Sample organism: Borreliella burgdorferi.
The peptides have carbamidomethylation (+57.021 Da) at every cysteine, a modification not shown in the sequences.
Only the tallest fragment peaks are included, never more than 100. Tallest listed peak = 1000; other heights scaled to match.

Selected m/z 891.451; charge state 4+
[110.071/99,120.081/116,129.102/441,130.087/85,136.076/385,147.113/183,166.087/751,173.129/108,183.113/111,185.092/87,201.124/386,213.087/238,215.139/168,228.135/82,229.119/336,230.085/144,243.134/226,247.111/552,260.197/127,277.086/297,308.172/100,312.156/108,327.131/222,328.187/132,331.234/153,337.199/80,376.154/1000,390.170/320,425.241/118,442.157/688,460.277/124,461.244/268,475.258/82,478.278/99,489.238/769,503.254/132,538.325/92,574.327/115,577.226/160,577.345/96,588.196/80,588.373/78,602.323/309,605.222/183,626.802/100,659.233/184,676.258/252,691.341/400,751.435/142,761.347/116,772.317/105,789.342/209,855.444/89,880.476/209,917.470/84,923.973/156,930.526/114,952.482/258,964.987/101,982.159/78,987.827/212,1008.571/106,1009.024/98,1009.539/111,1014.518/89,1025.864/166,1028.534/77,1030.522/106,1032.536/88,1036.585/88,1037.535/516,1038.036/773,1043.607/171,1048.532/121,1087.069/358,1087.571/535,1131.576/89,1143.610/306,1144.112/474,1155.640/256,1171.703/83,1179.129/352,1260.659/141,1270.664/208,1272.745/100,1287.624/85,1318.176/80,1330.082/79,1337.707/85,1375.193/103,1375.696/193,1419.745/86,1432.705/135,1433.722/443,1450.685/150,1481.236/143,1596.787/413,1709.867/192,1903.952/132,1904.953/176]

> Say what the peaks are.
b3 at 376.154 | y17 2+ isotope at 1038.036 | b4 at 489.238 | YYD internal at 442.157 | b2 at 247.111 | y18 2+ isotope at 1087.571 | y17 2+ at 1037.535 | y19 2+ isotope at 1144.112 | y11 at 1433.722 | y1-H2O at 129.102 | y12 at 1596.787 | imm Y at 136.076 | y18 2+ at 1087.069 | y20 2+ at 1179.129 | M[Oxidation]EL internal at 390.170 | b5 at 602.323 | y19 2+ at 1143.610 | M[Oxidation]E internal at 277.086 | a4 at 461.244 | y15 2+ at 952.482 | y9 at 1155.640 | PDNDYA internal at 676.258 | PD internal at 213.087 | EL internal at 243.134 | YY internal at 327.131 | y25 3+ at 987.827 | y7 at 880.476 | y10 at 1270.664 | y23 2+ isotope at 1375.696 | y13 at 1709.867 | PDNDY internal at 605.222 | y1 at 147.113 | y15 isotope at 1904.953 | EL-CO internal at 215.139 | y14 2+ at 923.973 | y3 at 331.234 | y25 2+ at 1481.236 | y6 at 751.435 | y21 2+ at 1260.659 | y24 2+ at 1432.705 | M[Oxidation]ELI internal at 503.254 | y15 at 1903.952 | y2 at 260.197 | y4 at 460.277 | b4-CH4SO at 425.241 | imm F at 120.081 | a5 at 574.327 | b2-CH4SO at 183.113 | y16 2+ isotope at 1009.539 | b3-CH4SO at 312.156 | y8 at 1008.571 | y23 2+ at 1375.193 | IGH internal at 308.172 | imm H at 110.071 | y16 2+ at 1009.024 | b5-CH4SO at 538.325 | y13 2+ at 855.444 | PD-CO internal at 185.092 | y1-NH3 at 130.087 | GIG internal at 228.135 | y22 2+ at 1318.176 | y5 at 588.373 | y17-H2O 2+ at 1028.534

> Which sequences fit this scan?
VM[Oxidation]ELIPDNDYALVGIGHLYYDFKEYKEALK, very high, 99%

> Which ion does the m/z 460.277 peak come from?
The peak at m/z 460.277 belongs to y4, i.e. the last 4 residues (EALK), charge 1+.